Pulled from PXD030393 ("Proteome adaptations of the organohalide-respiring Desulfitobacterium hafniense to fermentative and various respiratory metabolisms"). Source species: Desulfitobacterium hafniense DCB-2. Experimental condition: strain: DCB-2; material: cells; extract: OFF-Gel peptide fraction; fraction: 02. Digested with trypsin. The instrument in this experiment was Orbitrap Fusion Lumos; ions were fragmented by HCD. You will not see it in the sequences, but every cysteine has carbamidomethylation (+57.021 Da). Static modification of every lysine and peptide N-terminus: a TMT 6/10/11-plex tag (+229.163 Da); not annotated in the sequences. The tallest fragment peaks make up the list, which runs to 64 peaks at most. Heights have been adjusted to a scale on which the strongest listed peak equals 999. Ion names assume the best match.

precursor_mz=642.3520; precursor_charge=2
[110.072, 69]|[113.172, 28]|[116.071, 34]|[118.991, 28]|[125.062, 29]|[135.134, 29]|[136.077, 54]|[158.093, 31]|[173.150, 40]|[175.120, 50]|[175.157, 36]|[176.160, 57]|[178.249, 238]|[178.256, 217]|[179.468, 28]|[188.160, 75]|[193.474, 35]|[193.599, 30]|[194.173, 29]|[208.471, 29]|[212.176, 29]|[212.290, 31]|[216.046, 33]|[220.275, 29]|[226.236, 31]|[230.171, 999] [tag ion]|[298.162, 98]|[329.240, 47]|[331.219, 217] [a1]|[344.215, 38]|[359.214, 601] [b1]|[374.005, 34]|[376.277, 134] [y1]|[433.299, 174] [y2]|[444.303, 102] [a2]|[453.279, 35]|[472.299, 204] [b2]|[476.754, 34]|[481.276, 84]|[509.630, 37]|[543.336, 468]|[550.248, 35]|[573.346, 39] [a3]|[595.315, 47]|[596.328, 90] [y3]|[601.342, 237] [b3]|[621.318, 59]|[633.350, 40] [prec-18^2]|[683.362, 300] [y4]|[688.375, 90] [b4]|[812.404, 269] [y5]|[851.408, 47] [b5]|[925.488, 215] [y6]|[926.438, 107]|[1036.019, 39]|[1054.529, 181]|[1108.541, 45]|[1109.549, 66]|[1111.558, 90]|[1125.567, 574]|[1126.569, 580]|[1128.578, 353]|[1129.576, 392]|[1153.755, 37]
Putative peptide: EIESM(diox)GK
Posterior probability: 0.90
Chemical formula: C48[13C]8H96N10[15N]2O19S
Calculated monoisotopic mass: 1282.6844 Da
Share of listed intensity explained: 44%
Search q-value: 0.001
From protein: Phosphoglycerate kinase (pgk, B8FXW2)
Residues: 176-182
Observed mass: 1282.689 Da
Residues the ladder does not order: none